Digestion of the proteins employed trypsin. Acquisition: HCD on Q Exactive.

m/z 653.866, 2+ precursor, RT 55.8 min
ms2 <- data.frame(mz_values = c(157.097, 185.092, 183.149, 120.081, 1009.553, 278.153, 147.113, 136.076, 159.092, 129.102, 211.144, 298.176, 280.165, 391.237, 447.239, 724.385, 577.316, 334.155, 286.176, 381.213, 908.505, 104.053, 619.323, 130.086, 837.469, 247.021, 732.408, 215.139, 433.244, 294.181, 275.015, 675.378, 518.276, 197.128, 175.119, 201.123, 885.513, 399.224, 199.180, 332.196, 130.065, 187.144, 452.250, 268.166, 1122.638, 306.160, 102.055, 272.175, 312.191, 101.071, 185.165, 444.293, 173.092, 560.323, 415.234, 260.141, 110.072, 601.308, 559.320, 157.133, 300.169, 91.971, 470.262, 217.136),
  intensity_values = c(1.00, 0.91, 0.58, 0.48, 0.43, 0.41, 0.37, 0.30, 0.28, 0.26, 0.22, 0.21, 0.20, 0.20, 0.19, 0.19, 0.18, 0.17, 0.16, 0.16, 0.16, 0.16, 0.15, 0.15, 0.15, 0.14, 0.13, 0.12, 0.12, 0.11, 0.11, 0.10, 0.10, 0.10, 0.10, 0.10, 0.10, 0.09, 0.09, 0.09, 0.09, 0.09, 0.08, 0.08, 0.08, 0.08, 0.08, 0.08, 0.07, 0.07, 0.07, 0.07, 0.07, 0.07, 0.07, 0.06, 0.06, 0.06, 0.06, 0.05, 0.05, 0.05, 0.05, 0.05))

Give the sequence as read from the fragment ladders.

Precursor m/z 653.866, charge 2+, neutral mass 1305.717 Da.

From the C-terminus, the y series, with water plus one proton (19.018) as its origin:
y1 147.113: +128.095 = K
y2 278.153: +131.040 = M
y3 391.237: +113.084 = L/I
y4 577.316: +186.079 = W
y5 724.385: +147.069 = F
y6 837.469: +113.084 = L/I
y7 908.505: +71.036 = A
y8 1009.553: +101.048 = T
y9 1122.638: +113.085 = L/I
Remaining mass between the last y ion and MH+: 184.09 = a gap that could be P + S

b ions in order from the N-terminus, measured from a proton (1.007):
b2 185.092: +184.085 = a gap that could be P + S
b3 298.176: +113.084 = L/I
b4 399.224: +101.048 = T
b5 470.262: +71.038 = A

Putting the steps together: {184.085}LTALFWLMK. This is not a full sequence. Read L as L or I.

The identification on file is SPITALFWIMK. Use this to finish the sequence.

SP accounts for the 184.085 gap (calc. 184.085).
Whole peptide: calculated 1305.716 Da, measured 1305.717.

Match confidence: very high
Peak assignments: y1+ at 147.113 | y2+ at 278.153 | y3+ at 391.237 | y4+ at 577.316 | y5+ at 724.385 | y6+ at 837.469 | y7+ at 908.505 | y8+ at 1009.553 | y9+ at 1122.638 | b2+ at 185.092 | b3+ at 298.176 | b4+ at 399.224 | b5+ at 470.262 | y1-H2O+ at 129.102 | y1-NH3+ at 130.086 | y2-H2O+ at 260.141 | b3-H2O+ at 280.165 | b4-H2O+ at 381.213 | b5-H2O+ at 452.250 | a2+ at 157.097 | internal TA at 173.092 | internal PI-CO at 183.149 | internal IT-CO at 187.144 | internal IT-H2O at 197.128 | internal PI at 211.144 | internal IT at 215.139 | internal ITA-H2O at 268.166 | internal WI-CO at 272.175 | internal ITA at 286.176 | internal PIT-H2O at 294.181 | internal WI at 300.169 | internal FW-CO at 306.160 | internal PIT at 312.191 | internal ALF at 332.196 | internal FW at 334.155 | internal TALF at 433.244 | internal LFW at 447.239 | internal ALFW at 518.276 | internal LFWI at 560.323 | immonium M at 104.053 | immonium F at 120.081 | immonium W at 159.092